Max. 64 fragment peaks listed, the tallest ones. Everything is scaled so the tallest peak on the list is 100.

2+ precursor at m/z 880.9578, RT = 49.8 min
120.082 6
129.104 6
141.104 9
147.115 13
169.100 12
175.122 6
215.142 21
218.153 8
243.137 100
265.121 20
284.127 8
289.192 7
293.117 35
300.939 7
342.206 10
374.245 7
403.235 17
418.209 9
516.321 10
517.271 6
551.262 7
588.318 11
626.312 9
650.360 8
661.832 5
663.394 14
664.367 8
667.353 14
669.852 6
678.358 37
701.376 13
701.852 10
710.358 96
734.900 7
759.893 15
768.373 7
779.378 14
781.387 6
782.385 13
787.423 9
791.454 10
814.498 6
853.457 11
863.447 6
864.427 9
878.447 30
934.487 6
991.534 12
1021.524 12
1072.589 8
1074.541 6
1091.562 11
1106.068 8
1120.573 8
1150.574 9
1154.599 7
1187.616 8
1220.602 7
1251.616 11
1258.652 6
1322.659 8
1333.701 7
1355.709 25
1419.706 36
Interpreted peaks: y1+ at 147.115, y4+ at 374.245, y6+ at 650.360, y7+ at 787.423, y8+ at 934.487, y9+ at 1021.524, y10+ at 1150.574, y11+ at 1251.616, y11++ at 626.312, y12+ at 1322.659, y12++ at 661.832, y13+ at 1419.706, y13++ at 710.358, y14++ at 759.893, b2+ at 243.137, b3+ at 342.206, y1-H2O+ at 129.104, y13-NH3++ at 701.852, a2+ at 215.142, internal PA-CO at 141.104, internal PA at 169.100, Imm-F at 120.082
Candidate sequences:
* LEVPATESFHFEGGIK, 0.99
Precursor error: +13.0 ppm
Matched intensity: 47%
Backbone bonds with an ion: 11 of 15
Taxon: Leuconostoc gasicomitatum
Precursor neutral mass: 1759.901 Da
Residues whose order the peaks leave open: L1-E2, F11-E12, G13-I15
Likely interfering peptide: EYLPADGNSLLAVQDR, charge 2, m/z 880.96; its peaks: y1+ at 175.122, b2+ at 293.117, y3+ at 418.209, y5+ at 588.318, y10+ at 1072.589, y11+ at 1187.616, y12+ at 1258.652, y13+ at 1355.709

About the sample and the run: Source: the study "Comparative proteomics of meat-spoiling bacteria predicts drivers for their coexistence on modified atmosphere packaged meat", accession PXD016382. Sample details: material: bacterial cells; medium: meat simulation medium; time: exponential growth phase. Proteins were subjected to digestion with trypsin. Instrument = Q Exactive HF-X; fragmentation = HCD.